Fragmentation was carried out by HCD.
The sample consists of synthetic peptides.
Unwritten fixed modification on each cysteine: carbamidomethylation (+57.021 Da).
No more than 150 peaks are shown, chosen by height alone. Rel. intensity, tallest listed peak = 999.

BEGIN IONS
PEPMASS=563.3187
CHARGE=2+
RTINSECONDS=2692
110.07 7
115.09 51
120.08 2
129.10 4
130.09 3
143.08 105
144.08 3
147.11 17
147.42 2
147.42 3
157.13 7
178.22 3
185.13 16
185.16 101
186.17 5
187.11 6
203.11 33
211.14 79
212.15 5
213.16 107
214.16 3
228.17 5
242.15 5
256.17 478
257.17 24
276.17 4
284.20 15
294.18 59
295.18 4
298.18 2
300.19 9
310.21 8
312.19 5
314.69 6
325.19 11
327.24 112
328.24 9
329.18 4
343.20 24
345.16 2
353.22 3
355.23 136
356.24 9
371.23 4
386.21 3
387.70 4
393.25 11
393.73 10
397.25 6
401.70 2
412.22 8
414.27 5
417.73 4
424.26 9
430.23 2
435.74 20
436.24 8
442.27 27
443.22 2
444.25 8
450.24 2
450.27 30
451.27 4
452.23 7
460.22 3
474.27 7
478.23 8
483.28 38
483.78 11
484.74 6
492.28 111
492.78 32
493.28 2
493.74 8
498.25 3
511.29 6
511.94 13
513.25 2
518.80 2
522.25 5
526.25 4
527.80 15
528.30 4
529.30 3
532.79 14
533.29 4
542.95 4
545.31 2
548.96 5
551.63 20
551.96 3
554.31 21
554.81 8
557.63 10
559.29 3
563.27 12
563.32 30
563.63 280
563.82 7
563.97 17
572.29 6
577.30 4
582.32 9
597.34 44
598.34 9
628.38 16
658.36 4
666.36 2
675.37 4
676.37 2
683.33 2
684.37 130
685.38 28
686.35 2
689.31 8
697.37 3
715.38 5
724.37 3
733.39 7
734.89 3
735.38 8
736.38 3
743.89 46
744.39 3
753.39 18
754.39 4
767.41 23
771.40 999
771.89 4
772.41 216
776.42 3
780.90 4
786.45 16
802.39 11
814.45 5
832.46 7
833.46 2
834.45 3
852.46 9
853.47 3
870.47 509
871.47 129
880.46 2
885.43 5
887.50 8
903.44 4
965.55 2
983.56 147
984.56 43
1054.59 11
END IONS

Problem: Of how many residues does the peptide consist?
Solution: Residues: 11.

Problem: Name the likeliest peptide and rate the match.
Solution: AALVSSFGVFK (99%)

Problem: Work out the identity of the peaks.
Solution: 115.09 -> a2, 120.08 -> immonium F, 129.10 -> y1-H2O, 130.09 -> y1-NH3, 143.08 -> b2, 144.08 -> b2 13C, 147.11 -> y1, 157.13 -> internal AL-CO, 185.13 -> internal AL, 185.16 -> internal LV-CO, 186.17 -> internal LV-CO 13C, 187.11 -> internal VS, 213.16 -> internal LV, 214.16 -> internal LV 13C, 228.17 -> a3, 256.17 -> b3, 257.17 -> b3 13C, 276.17 -> y2-H2O, 284.20 -> internal ALV, 294.18 -> y2, 295.18 -> y2 13C, 300.19 -> internal LVS, 327.24 -> a4, 328.24 -> a4 13C, 355.23 -> b4, 356.24 -> b4 13C, 371.23 -> internal ALVS, 386.21 -> y7 2+, 393.25 -> y3, 414.27 -> a5, 424.26 -> b5-H2O, 435.74 -> y8 2+, 436.24 -> y8 2+ 13C, 442.27 -> b5, 450.27 -> y4, 451.27 -> y4 13C, 483.28 -> y9-H2O 2+, 483.78 -> y9-H2O 2+ 13C, 492.28 -> y9 2+, 492.78 -> y9 2+ 13C, 511.29 -> b6-H2O, 518.80 -> y10-H2O 2+, 527.80 -> y10 2+, 528.30 -> y10 2+ 13C, 529.30 -> b6, 554.31 -> precursor-H2O 2+, 554.81 -> precursor-H2O 2+ 13C, 563.32 -> precursor 2+, 563.82 -> precursor 2+ 13C, 597.34 -> y5, 598.34 -> y5 13C, 658.36 -> b7-H2O, 666.36 -> y6-H2O, 684.37 -> y6, 685.38 -> y6 13C, 715.38 -> b8-H2O, 733.39 -> b8, 753.39 -> y7-H2O, 754.39 -> y7-H2O 13C, 771.40 -> y7, 772.41 -> y7 13C, 814.45 -> b9-H2O, 832.46 -> b9, 833.46 -> b9 13C, 852.46 -> y8-H2O, 853.47 -> y8-H2O 13C, 870.47 -> y8, 871.47 -> y8 13C, 965.55 -> y9-H2O, 983.56 -> y9, 984.56 -> y9 13C, 1054.59 -> y10

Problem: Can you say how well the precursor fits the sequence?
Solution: -0.1 ppm, based on a calculated m/z of 563.3188.

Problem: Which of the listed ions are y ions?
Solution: y1, y2, y3, y4, y5, y6, y7, y8, y9 and y10.